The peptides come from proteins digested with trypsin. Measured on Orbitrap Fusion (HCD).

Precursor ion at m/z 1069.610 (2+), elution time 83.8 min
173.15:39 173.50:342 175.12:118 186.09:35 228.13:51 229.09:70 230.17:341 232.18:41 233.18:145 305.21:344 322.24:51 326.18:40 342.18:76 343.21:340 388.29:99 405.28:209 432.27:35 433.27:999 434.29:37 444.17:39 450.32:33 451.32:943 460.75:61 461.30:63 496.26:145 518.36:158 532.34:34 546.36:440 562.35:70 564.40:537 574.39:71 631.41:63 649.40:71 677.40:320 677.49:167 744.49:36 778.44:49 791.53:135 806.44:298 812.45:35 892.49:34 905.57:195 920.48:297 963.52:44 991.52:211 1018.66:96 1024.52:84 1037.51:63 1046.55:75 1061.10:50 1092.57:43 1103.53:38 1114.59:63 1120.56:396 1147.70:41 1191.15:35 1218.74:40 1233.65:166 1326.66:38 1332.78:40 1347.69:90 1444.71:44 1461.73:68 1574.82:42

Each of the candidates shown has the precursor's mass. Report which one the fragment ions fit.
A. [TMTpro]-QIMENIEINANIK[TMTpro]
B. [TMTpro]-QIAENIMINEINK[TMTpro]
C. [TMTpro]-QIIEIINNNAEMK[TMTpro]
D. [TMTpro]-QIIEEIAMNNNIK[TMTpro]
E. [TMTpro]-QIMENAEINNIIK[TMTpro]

The answer is [TMTpro]-QIMENAEINNIIK[TMTpro], option E.

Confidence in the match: 0.99
Peak assignments: int. NA at 186.09 | int. IN at 228.13 | int. NN at 229.09 | tag ion at 305.21 | int. INN at 342.18 | a1 at 405.28 | b1 at 433.27 | y1-NH3 at 434.29 | int. ENAE at 444.17 | y1 at 451.32 | a2 at 518.36 | b2 at 546.36 | y2 at 564.40 | a3 at 649.40 | b3 at 677.40 | y3 at 677.49 | a4 at 778.44 | y4 at 791.53 | b4 at 806.44 | a5 at 892.49 | y5 at 905.57 | b5 at 920.48 | a6 at 963.52 | b6 at 991.52 | y6 at 1018.66 | prec-NH3^2 at 1061.10 | a7 at 1092.57 | b7-NH3 at 1103.53 | b7 at 1120.56 | y7 at 1147.70 | y8 at 1218.74 | b8 at 1233.65 | y9 at 1332.78 | b9 at 1347.69 | b10-NH3 at 1444.71 | b10 at 1461.73 | b11 at 1574.82